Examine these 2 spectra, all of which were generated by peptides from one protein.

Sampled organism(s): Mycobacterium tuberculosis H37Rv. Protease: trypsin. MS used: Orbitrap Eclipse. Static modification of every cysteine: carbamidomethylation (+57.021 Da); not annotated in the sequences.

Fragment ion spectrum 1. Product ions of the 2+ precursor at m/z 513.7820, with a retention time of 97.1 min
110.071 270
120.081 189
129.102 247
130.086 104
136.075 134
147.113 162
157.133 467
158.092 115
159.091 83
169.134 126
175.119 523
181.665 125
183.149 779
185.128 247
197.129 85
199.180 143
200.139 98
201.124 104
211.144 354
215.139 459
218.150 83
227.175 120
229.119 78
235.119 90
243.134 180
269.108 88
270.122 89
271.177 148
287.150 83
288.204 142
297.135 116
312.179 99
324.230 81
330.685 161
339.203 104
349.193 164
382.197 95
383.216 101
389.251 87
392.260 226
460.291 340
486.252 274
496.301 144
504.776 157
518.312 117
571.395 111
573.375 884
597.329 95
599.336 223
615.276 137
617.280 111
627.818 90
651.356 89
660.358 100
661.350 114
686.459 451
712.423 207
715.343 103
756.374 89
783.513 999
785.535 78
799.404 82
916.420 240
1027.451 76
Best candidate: QWILHMAK (0.99)
Peak annotations: H immonium at 110.071 | y1-H2O at 129.102 | y1-NH3 at 130.086 | y1 at 147.113 | W immonium at 159.091 | y2-H2O at 200.139 | y2-NH3 at 201.124 | y2 at 218.150 | y4-NH3++ at 235.119 | a2 at 287.150 | b2-H2O at 297.135 | b5-H2O++ at 330.685 | y3 at 349.193 | y4 at 486.252 | parent-H2O++ at 504.776 | y5 at 599.336 | b5-H2O at 660.358 | b5-NH3 at 661.350 | y6 at 712.423
Probable co-eluting peptide: IEPLLATLR (2+), giving y1 at 175.119 | b2 at 243.134 | y2 at 288.204 | y3 at 389.251 | y4 at 460.291 | y5 at 573.375 | y6 at 686.459 | y7 at 783.513

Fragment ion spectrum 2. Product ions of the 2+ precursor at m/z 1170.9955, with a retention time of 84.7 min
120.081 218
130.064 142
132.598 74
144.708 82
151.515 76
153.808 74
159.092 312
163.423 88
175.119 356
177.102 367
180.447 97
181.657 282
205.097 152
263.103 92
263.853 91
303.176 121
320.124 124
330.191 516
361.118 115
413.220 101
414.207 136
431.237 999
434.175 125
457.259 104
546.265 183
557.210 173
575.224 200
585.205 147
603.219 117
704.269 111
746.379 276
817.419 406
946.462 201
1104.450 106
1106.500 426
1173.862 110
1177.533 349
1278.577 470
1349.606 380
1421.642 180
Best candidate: GFDNWEGDAATACEASLDQQR (0.99)
Peak annotations: F immonium at 120.081 | W immonium at 159.092 | y1 at 175.119 | a2 at 177.102 | b2 at 205.097 | internal FD at 263.103 | y2 at 303.176 | b3 at 320.124 | internal ACE at 361.118 | y3-NH3 at 414.207 | y3 at 431.237 | b4 at 434.175 | y4 at 546.265 | b5-NH3 at 603.219 | y6 at 746.379 | y7 at 817.419 | y8 at 946.462 | y9 at 1106.500 | y10 at 1177.533 | y11 at 1278.577 | y12 at 1349.606

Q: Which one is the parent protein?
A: ESX-1 secretion-associated protein EspB (espB, P9WJD9).

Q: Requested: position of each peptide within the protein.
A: GFDNWEGDAATACEASLDQQR (172-192), QWILHMAK (193-200).

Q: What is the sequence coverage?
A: Out of 460 residues, 29; that is 6%.